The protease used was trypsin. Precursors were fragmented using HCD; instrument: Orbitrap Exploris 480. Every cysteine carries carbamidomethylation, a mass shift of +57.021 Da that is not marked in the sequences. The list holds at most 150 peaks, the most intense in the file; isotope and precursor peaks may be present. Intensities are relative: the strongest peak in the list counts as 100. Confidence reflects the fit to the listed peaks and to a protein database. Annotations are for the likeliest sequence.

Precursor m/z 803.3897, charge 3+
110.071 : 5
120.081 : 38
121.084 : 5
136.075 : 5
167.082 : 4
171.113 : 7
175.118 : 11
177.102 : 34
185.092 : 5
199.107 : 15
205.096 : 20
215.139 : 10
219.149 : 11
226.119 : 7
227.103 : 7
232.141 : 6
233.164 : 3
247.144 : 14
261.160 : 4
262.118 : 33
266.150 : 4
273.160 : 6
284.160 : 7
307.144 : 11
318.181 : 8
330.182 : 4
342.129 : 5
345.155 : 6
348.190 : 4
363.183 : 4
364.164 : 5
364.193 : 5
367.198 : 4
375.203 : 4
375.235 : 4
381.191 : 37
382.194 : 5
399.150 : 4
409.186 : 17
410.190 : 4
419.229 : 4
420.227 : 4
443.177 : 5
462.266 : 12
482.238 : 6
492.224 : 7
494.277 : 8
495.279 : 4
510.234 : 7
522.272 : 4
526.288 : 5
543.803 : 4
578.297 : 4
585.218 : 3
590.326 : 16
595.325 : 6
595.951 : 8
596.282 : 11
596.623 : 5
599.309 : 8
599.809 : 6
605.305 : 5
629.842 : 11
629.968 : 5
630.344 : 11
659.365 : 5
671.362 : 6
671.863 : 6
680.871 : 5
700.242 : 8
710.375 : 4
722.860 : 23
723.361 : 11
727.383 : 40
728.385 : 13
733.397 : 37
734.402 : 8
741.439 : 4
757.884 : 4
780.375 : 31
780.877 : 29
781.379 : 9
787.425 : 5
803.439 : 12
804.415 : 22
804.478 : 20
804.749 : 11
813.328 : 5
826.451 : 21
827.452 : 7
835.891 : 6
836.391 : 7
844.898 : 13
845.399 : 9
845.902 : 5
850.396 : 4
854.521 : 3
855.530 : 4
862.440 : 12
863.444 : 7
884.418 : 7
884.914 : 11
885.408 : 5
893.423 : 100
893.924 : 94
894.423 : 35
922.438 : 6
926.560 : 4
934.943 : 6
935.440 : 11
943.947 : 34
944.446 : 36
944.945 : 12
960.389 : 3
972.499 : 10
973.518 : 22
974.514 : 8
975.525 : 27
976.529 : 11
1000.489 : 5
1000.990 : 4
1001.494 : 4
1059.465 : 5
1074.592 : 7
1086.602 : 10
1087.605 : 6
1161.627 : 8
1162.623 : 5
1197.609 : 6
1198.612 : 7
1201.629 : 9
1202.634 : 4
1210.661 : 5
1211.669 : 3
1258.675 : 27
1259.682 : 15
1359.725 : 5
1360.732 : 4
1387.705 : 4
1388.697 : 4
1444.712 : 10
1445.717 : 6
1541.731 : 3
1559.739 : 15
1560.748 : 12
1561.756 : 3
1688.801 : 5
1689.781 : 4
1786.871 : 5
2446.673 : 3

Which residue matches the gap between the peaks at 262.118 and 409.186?
Measured gap 147.068 versus residue mass 147.068: a match to phenylalanine (F).

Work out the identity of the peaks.
175.118: y1+
375.235: y3+
462.266: y4+
590.326: y5+
727.383: y6+
364.193: y6++
826.451: y7+
973.518: y8+
1086.602: y9+
543.803: y9++
1201.629: y10+
1387.705: y12+
1444.712: y13+
722.860: y13++
1559.739: y14+
780.375: y14++
844.898: y15++
893.423: y16++
943.947: y17++
1000.489: y18++
205.096: b2+
262.118: b3+
409.186: b4+
522.272: b5+
1541.731: y14-H2O+
835.891: y15-H2O++
884.418: y16-H2O++
884.914: y16-NH3++
934.943: y17-H2O++
935.440: y17-NH3++
605.305: b6-H2O+
177.102: a2+
381.191: a4+
494.277: a5+
171.113: int(TP-CO)
199.107: int(TP)
215.139: int(IT)
227.103: int(PE)
233.164: int(FI-CO)
261.160: int(FI)
318.181: int(GFI)
342.129: int(PED)
399.150: int(PEDG)
419.229: int(GFIT)
443.177: int(TPED)
585.218: int(PEDGGE)
110.071: immonium H
120.081: immonium F
121.084: immonium F isotope
382.194: a4+ isotope
410.190: b4+ isotope
495.279: a5+ isotope
723.361: y13++ isotope
728.385: y6+ isotope
780.877: y14++ isotope
781.379: y14++ 2nd isotope
827.452: y7+ isotope
836.391: y15-H2O++ isotope
845.399: y15++ isotope
845.902: y15++ 2nd isotope
885.408: y16-NH3++ isotope
893.924: y16++ isotope
894.423: y16++ 2nd isotope
944.446: y17++ isotope
944.945: y17++ 2nd isotope
974.514: y8+ isotope
1000.990: y18++ isotope
1001.494: y18++ 2nd isotope
1087.605: y9+ isotope
1202.634: y10+ isotope
1388.697: y12+ isotope
1445.717: y13+ isotope
1560.748: y14+ isotope
1561.756: y14+ 2nd isotope

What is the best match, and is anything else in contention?
GFGFITPEDGGEDLFVHQSSIR
Certainty: confident
Probable co-eluting peptide: VFTPSVIEPSFGIGR/2 at m/z 803.43, with y2+ 232.141, b2+ 247.144, b3+ 348.190, y7+ 733.397, y8+ 862.440, y9+ 975.525, y10+ 1074.592, y11+ 1161.627, y12+ 1258.675, y13+ 1359.725